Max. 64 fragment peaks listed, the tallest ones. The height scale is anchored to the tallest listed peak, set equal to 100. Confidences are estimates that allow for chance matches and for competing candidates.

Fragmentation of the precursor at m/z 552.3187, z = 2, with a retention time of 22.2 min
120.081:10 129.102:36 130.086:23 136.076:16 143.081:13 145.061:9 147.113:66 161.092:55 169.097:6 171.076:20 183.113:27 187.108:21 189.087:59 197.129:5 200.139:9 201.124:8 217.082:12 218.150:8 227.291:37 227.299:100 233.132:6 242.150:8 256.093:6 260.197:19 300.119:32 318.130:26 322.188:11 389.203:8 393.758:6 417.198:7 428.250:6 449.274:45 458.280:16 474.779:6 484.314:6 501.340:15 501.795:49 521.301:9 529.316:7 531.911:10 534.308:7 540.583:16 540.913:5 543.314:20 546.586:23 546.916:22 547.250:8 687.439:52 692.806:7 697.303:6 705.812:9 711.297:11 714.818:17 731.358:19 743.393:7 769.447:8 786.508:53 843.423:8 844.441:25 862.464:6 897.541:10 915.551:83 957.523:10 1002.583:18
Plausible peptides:
1) TSEVK[+58.0055]QLIK | 0.75
Neutral mass: 1102.623 Da
Ions assigned:
120.081 10 unknown
129.102 36 y1-H2O
130.086 23 y1-NH3
136.076 16 unknown
143.081 13 unknown
145.061 9 unknown
147.113 66 y1
161.092 55 a2
169.097 6 unknown
171.076 20 b2-H2O
183.113 27 unknown
187.108 21 unknown
189.087 59 b2
197.129 5 unknown
200.139 9 unknown
201.124 8 unknown
217.082 12 int SE
218.150 8 unknown
227.291 37 unknown
227.299 100 unknown
233.132 6 unknown
242.150 8 int QL
256.093 6 unknown
260.197 19 y2
300.119 32 b3-H2O
318.130 26 b3
322.188 11 unknown
389.203 8 a4
393.758 6 y6(2+)
417.198 7 b4
428.250 6 int K[+58.0055]QL
449.274 45 y7-H2O(2+)
458.280 16 y7(2+)
474.779 6 unknown
484.314 6 y4-NH3
501.340 15 y4
501.795 49 y8(2+)
521.301 9 unknown
529.316 7 unknown
531.911 10 unknown
534.308 7 unknown
540.583 16 unknown
540.913 5 unknown
543.314 20 p-H2O(2+)
546.586 23 unknown
546.916 22 unknown
547.250 8 unknown
687.439 52 y5
692.806 7 unknown
697.303 6 unknown
705.812 9 unknown
711.297 11 unknown
714.818 17 unknown
731.358 19 b6
743.393 7 unknown
769.447 8 unknown
786.508 53 y6
843.423 8 unknown
844.441 25 b7
862.464 6 unknown
897.541 10 y7-H2O
915.551 83 y7
957.523 10 b8
1002.583 18 y8

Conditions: Species: Homo sapiens. Enzyme used for proteolysis: trypsin. The spectra come from Orbitrap Exploris 480, and fragmentation was by HCD.